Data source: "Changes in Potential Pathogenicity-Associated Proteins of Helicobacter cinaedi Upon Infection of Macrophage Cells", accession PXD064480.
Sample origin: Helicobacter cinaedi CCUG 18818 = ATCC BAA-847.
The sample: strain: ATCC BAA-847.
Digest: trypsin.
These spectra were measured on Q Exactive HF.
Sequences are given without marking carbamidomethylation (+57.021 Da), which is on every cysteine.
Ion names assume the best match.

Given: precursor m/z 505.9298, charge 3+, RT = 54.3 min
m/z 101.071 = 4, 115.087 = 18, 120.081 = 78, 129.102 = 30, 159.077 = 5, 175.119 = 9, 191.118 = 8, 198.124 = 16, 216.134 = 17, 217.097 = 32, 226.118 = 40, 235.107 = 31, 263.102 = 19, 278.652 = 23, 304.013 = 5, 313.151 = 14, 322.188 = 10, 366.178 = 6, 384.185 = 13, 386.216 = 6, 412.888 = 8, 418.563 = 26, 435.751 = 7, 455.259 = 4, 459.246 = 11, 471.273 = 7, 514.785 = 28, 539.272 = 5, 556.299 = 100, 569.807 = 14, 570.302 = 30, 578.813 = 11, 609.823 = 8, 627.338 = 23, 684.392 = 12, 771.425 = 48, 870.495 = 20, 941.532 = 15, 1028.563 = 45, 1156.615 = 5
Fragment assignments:
ion	m/z
y1	175.12
y2	322.19
y3	459.25
y4	556.30
y4(2+)	278.65
y5	684.39
y6	771.43
y6(2+)	386.22
y7	870.50
y7(2+)	435.75
y8	941.53
y8(2+)	471.27
y9	1028.56
y9(2+)	514.79
y10	1156.62
y10(2+)	578.81
y11(2+)	627.34
y11(3+)	418.56
b2	263.10
y4-NH3	539.27
y10-H2O(2+)	569.81
y10-NH3(2+)	570.30
a2	235.11
internal SA	159.08
internal PQ-CO	198.12
internal SK	216.13
internal PQ	226.12
internal PQS	313.15
internal PQSA	384.19
immonium Q	101.07
immonium F	120.08
Best hit: FDPQSAVSKPHFR
Certainty: high
Bond coverage: 11 of 12; Source protein: Fumarate reductase iron-sulfur subunit (frdB, A0AAI8MPD6); Observed mass: 1514.768 Da; Order not fixed by the main ion series: F1-D2